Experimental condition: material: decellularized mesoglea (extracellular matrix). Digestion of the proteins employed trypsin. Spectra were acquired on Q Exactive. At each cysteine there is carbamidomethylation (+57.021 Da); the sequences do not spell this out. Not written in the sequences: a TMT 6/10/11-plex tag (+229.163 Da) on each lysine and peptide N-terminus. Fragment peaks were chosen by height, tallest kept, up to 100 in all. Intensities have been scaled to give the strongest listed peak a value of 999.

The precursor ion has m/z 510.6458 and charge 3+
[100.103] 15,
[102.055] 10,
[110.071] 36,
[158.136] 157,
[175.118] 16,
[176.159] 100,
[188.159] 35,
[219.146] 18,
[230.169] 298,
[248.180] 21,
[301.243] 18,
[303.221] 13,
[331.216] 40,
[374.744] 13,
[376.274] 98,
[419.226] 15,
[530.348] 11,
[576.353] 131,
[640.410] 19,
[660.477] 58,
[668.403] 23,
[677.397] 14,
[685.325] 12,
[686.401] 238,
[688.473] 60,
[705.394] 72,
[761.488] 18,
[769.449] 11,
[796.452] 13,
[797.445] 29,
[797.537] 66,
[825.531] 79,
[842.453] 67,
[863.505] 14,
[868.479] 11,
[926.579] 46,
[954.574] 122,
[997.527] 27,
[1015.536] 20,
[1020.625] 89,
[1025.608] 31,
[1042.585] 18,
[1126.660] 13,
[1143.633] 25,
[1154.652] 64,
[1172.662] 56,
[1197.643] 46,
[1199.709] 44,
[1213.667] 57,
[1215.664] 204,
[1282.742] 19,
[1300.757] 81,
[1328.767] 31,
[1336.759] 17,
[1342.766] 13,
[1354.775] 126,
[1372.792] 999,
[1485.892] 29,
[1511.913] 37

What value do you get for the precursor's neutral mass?
1528.916 Da; that is (m/z − 1.00728) times 3.

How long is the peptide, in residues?
Residue count: 7.

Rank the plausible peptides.
TKHEAEK, 99%

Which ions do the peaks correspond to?
376.274  y1+
576.353  y3+
705.394  y4+
842.453  y5+
1199.709  y6+
331.216  b1+
688.473  b2+
825.531  b3+
954.574  b4+
1025.608  b5+
1154.652  b6+
303.221  a1+
660.477  a2+
797.537  a3+
926.579  a4+
1126.660  a6+
102.055  Imm-E
110.071  Imm-H
230.169  tag ion

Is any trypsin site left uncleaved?
The peptide has 1, after K2.

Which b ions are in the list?
b1, b2, b3, b4, b5 and b6.

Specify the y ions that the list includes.
y1, y3, y4, y5 and y6.